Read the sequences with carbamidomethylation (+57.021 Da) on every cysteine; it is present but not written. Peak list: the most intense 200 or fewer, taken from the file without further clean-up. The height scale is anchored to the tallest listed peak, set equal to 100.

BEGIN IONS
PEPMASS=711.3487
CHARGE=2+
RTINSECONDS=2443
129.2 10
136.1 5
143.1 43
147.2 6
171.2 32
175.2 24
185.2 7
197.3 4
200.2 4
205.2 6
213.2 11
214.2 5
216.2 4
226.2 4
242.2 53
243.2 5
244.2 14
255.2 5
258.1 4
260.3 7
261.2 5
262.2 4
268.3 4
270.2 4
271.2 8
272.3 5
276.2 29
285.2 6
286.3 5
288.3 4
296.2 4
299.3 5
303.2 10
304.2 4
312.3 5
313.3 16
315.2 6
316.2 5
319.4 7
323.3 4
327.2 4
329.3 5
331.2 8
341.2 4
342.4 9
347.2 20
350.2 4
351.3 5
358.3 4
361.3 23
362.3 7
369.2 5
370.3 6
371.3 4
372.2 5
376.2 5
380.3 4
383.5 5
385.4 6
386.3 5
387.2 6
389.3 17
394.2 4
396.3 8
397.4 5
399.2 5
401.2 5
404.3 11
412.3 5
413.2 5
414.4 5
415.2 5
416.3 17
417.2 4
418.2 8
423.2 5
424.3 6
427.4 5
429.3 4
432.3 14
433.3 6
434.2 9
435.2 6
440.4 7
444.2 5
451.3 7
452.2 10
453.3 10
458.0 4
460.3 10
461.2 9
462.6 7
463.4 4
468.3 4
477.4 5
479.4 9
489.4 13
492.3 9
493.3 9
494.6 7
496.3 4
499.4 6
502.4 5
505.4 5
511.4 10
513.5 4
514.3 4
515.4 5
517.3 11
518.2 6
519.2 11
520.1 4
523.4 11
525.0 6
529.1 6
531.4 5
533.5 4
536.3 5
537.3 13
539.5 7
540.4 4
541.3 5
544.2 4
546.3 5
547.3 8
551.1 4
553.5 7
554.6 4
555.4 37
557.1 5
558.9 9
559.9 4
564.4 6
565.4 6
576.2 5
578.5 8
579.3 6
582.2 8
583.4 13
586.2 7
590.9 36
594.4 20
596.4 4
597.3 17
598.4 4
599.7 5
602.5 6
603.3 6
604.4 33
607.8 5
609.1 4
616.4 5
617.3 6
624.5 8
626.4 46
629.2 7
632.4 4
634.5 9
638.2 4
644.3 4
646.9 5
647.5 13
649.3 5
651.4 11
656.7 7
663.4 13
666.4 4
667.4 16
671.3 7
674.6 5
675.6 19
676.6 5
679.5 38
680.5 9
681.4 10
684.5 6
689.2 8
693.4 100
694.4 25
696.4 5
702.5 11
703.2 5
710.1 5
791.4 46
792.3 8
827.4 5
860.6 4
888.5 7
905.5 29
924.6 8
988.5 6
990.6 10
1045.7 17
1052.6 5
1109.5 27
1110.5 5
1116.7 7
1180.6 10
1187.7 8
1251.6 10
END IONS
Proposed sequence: AVAAGM(+15.99)NPM(+31.99)DLKR
Assignment confidence: 0.85
Other possibilities: none found
PTMs: oxidation on M6 and dioxidation on M9
Molecular formula: C57H100N18O20S2
Monoisotopic mass: 1420.6803 Da
Precursor neutral mass: 1420.683 Da
Peaks accounted for: 143.1 -> a(2), 171.2 -> b(2), 175.2 -> y(1), 242.2 -> b(3), 303.2 -> y(2), 313.3 -> b(4), 370.3 -> b(5), 416.3 -> y(3), 417.2 -> y(3) iso1, 517.3 -> b(6), 531.4 -> y(4), 555.4 -> y(9)^2, 590.9 -> y(10)^2, 626.4 -> y(11)^2, 702.5 -> parent-H2O^2, 791.4 -> y(6), 792.3 -> y(6) iso1, 888.5 -> y(7)-NH3, 905.5 -> y(7), 1052.6 -> y(8), 1109.5 -> y(9), 1110.5 -> y(9) iso1, 1180.6 -> y(10), 1251.6 -> y(11)

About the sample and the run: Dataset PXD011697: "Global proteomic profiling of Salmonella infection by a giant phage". The sample material stems from Salmonella phage SPN3US. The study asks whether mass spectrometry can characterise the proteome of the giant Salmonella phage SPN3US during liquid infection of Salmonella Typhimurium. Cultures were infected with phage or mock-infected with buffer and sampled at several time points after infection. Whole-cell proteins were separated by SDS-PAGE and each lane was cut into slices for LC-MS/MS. The sample: material: cells; medium: M9CA medium with glucose. Proteolysis was carried out with trypsin. The instrument in this experiment was Orbitrap Fusion Lumos. MS2 resolution: low (0.5 m/z tolerance).